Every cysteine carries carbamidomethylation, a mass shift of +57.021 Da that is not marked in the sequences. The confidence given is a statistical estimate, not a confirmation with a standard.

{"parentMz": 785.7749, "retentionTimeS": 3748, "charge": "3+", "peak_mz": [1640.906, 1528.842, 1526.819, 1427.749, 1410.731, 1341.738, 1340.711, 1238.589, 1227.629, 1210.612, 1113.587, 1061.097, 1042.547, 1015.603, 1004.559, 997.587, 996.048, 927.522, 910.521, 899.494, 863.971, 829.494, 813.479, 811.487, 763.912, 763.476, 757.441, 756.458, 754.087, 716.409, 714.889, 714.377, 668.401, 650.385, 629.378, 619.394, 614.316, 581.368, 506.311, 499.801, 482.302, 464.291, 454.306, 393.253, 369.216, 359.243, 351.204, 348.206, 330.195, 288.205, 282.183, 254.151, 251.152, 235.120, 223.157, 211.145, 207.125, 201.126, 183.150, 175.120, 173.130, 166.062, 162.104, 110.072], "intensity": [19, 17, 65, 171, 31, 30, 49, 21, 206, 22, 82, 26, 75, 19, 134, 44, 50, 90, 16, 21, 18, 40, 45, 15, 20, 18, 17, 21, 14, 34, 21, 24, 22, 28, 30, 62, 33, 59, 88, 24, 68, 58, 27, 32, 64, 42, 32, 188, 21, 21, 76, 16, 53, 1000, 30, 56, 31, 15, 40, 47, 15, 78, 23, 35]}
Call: PHLPLASLVSINADNGHLFALR (very strong)
Formula: C107H171N31O29
Calculated mass: 2354.2859 Da
Mass error: +7.2 ppm
Explained intensity: 87%
Bonds covered: 19 of 21
Order not fixed by the main ion series: P1-H2, P4-L5
Peak annotations: b2 = 235.120, y11 = 1227.629, b3 = 348.206, y13 = 1427.749, y19^2+ = 1004.559, y8 = 927.522, y4 = 506.311, y10 = 1113.587, internal-PLA = 282.183, y9 = 1042.547, internal-PLASL = 482.302, y14 = 1526.819, internal-PLAS = 369.216, y5 = 619.394, internal-PLASLV = 581.368, internal-LP = 211.145, internal-HL = 251.152, y19-NH3^2+ = 996.048, y12 = 1340.711, y1 = 175.120, y7 = 813.479, b10-H2O = 997.587, y3 = 359.243, internal-LP-CO = 183.150, b8 = 829.494, imm(H) = 110.072, b7 = 716.409, y11^2+ = 614.316, a2 = 207.125, y13-NH3 = 1410.731, b6 = 629.378, internal-HL-CO = 223.157, y20^2+ = 1061.097, y13^2+ = 714.377, y11-NH3 = 1210.612, y6 = 756.458, y2 = 288.205, b3-H2O = 330.195, y17^2+ = 899.494, y14^2+ = 763.912, b10 = 1015.603, y16^2+ = 863.971, b8-H2O = 811.487, internal-SL-CO = 173.130, internal-SL = 201.126

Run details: The sample analysed here came from Homo sapiens. Fragmentation | HCD.